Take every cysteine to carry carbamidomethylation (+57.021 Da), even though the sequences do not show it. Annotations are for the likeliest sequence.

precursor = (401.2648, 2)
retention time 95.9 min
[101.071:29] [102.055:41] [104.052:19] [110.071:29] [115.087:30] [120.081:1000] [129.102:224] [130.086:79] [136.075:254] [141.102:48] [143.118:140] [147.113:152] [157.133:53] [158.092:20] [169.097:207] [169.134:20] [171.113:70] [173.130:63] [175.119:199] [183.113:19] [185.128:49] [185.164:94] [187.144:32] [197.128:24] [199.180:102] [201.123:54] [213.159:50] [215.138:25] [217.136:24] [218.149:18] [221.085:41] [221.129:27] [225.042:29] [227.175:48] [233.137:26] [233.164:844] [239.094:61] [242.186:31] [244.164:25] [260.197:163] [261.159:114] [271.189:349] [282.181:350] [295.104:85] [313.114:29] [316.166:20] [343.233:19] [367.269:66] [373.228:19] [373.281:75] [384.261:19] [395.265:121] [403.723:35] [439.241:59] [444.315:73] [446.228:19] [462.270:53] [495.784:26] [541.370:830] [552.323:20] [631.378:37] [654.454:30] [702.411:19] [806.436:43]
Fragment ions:
y1+: 147.11
y2+: 260.20
y3+: 373.28
y4+: 444.32
y5+: 541.37
y5++: 271.19
y6+: 654.45
b2+: 261.16
y1-H2O+: 129.10
y1-NH3+: 130.09
y2-H2O+: 242.19
a2+: 233.16
internal PA-CO: 141.10
internal AI-CO: 157.13
internal PA: 169.10
internal AI: 185.13
internal IL-CO: 199.18
internal IL: 227.18
internal LPA: 282.18
internal LPAI: 395.27
F immonium: 120.08
Candidate sequences:
#1 FLPAILK	probable, 95%
Elemental formula: C41H68N8O8 | Theoretical neutral mass: 800.5160 Da | Precursor mass error: -1.2 ppm | Matched intensity: 71% | Observed mass: 800.515 Da | Order not shown by the fragments: none

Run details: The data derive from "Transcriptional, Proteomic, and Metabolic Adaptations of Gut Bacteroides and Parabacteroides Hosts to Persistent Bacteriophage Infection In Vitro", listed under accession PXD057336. Digestion was done with trypsin. Mass spectrometer: Orbitrap Exploris 480. Fragmentation method: HCD.